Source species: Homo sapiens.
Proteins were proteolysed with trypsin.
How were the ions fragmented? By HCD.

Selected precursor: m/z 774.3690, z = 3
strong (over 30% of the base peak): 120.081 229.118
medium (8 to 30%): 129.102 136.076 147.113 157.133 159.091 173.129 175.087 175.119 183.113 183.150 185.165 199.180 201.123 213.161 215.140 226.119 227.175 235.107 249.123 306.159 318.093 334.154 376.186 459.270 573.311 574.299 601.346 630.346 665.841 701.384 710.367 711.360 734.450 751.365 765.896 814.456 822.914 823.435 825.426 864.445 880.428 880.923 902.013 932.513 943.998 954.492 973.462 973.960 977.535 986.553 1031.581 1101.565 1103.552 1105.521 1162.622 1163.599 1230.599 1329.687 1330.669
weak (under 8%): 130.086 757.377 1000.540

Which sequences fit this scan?
LDFWDDSIVEFMIHNGNLR, probability 99%

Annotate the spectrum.
120.081 is imm. F; 159.091 is imm. W; 175.119 is y1; 201.123 is a2; 229.118 is b2; 318.093 is internal DDS; 376.186 is b3; 459.270 is y4; 573.311 is y5; 710.367 is y6; 822.914 is y14^2; 880.428 is y15^2; 880.923 is y15^2 M+1; 954.492 is y8; 973.462 is y16^2; 973.960 is y16^2 M+1; 1101.565 is y9; 1230.599 is y10; 1329.687 is y11